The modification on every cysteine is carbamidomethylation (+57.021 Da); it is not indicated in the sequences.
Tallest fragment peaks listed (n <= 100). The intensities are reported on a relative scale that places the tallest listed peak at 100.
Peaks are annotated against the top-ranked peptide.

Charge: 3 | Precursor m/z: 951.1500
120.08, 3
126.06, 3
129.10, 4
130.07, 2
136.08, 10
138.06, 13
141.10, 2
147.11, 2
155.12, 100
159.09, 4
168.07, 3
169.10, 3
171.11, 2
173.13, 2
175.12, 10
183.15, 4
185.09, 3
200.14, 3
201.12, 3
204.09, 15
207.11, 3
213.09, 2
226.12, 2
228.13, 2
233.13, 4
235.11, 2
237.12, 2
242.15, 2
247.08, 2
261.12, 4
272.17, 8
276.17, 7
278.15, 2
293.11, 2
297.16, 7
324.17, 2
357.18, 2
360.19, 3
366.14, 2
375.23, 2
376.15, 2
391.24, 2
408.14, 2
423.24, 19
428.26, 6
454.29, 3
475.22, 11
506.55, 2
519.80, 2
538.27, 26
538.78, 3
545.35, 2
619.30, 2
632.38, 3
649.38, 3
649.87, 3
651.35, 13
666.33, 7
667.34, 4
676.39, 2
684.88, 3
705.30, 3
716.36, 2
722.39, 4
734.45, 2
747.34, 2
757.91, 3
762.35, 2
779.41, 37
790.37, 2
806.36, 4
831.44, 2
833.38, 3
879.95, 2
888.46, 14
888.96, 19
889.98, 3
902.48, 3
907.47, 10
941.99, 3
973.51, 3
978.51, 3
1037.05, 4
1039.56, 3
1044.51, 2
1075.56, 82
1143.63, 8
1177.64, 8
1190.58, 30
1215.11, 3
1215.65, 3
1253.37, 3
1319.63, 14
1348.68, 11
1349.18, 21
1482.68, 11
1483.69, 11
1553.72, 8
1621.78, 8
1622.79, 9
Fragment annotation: 175.12 = y1 +R; 276.17 = y2 +T; 423.24 = y3 +F; 538.27 = y4 +D; 651.35 = y5 +L; 722.39 = y6 +A; 779.41 = y7 +G; 907.47 = y8 +Q; 978.51 = y9 +A; 1075.56 = y10 +P; 1190.58 = y11 +D; 1319.63 = y12 +E; 1482.68 = y13 +Y; 1553.72 = y14 +A; 1348.68 = y23++; 649.87 = b10++; 831.44 = b13++ +AYE; 888.96 = b14++ +D; 1215.11 = b21++; 261.12 = y4-NH3++; 324.17 = b2-H2O; 1039.56 = b8-H2O; 676.39 = b11-H2O++; 757.91 = b12-H2O++; 879.95 = b14-H2O++; 141.10 = int(PA-CO); 169.10 = int(PA); 185.09 = int(DP-CO); 207.11 = int(AY-CO); 213.09 = int(DP); 235.11 = int(AY); 242.15 = int(LQ); 293.11 = int(YE); 297.16 = int(PAQ); 357.18 = int(DLQ); 360.19 = int(PYV); 475.22 = int(PYVD); 716.36 = int(PYVDLQ); 120.08 = imm(F); 136.08 = imm(Y); 159.09 = imm(W); 1349.18 = y23++ isotope; 1483.69 = y13 isotope
Peptide call: [Acetyl]-LWLKPYVDLQAYEDPAQGALDFTR
Reliability: very high
Other contenders: -
Chemical formula: C133H195N31O39; Mass error: +1.9 ppm; Intensity explained: 57%; Bonds covered: 15 of 23; Source protein: Ephrin type-A receptor 1 (EPHA1, P21709); Residues: 594-617; Residues the ladder does not order: W2-Q10

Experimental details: Source species: Homo sapiens. Digestion of the proteins employed trypsin. Fragmentation: HCD.